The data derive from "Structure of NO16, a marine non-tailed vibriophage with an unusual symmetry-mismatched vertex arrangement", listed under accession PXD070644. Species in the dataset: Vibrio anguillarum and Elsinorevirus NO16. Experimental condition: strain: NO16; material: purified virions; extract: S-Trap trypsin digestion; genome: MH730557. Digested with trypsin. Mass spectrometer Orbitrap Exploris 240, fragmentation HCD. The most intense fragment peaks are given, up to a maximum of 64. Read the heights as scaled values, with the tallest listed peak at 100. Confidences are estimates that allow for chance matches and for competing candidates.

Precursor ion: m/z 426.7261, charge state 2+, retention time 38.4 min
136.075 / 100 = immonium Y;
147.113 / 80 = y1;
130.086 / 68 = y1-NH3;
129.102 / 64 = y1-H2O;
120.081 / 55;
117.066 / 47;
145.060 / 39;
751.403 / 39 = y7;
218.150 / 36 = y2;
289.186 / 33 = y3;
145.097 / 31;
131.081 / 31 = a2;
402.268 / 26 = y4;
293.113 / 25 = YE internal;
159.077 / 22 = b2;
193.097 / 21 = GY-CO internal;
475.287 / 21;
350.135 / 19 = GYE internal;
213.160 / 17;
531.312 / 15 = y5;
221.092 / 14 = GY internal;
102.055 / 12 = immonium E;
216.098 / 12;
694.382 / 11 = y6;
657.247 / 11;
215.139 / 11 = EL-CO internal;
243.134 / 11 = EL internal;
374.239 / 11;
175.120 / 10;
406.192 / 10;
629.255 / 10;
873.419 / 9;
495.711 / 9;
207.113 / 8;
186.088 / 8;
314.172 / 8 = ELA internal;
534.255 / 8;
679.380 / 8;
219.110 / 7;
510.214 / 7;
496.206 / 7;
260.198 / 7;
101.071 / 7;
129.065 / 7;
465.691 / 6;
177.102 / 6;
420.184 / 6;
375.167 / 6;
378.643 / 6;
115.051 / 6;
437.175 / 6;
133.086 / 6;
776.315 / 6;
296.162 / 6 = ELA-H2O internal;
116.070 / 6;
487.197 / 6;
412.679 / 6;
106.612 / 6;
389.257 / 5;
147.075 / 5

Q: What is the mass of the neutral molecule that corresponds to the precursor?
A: The neutral mass is 851.438 Da, from (m/z − 1.00728) × 2.

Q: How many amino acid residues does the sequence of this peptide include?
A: Residue count: 8.

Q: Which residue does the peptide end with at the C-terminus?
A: The residue is lysine (K).

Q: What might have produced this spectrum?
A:
#1 TGYELAAK (confidence 99%)

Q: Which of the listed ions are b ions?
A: b2.

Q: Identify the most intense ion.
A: Ion immonium Y is the peak at m/z 136.075: the immonium ion of tyrosine.